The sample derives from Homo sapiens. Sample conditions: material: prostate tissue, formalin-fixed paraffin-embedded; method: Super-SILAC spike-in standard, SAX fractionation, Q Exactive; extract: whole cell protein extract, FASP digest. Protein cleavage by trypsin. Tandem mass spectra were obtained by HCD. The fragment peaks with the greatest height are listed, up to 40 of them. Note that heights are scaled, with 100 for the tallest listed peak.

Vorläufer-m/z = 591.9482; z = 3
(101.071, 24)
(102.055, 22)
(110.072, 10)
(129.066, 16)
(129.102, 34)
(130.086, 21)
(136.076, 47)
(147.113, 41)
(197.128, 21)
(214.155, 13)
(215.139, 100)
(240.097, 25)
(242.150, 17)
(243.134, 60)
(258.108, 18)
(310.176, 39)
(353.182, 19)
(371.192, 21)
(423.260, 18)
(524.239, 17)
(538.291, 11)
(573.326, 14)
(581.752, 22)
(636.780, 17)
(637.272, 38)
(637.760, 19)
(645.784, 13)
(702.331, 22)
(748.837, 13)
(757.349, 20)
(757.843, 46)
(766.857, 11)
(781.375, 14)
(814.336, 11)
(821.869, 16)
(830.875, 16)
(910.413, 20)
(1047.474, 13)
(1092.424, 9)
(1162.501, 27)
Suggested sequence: IEQLQN[+0.9840]HENEDIYK - almost certain
Mods: deamidation on N6
Formula: C76H116N20O29
Monoisotopic mass: 1772.8217 Da
Mass error: +0.6 ppm
Bond coverage: 12 of 13
Annotated peaks: 147.113 (y1); 310.176 (y2); 423.260 (y3); 538.291 (y4); 781.375 (y6); 910.413 (y7); 1047.474 (y8); 524.239 (y8++); 1162.501 (y9); 581.752 (y9++); 645.784 (y10++); 702.331 (y11++); 830.875 (y13++); 243.134 (b2); 371.192 (b3); 129.102 (y1-H2O); 130.086 (y1-NH3); 636.780 (y10-H2O++); 637.272 (y10-NH3++); 757.349 (y12-H2O++); 757.843 (y12-NH3++); 821.869 (y13-H2O++); 353.182 (b3-H2O); 215.139 (a2); 214.155 (internal QL-CO); 240.097 (internal EQ-H2O); 242.150 (internal QL); 258.108 (internal EQ); 101.071 (immonium Q); 102.055 (immonium E); 110.072 (immonium H); 136.076 (immonium Y)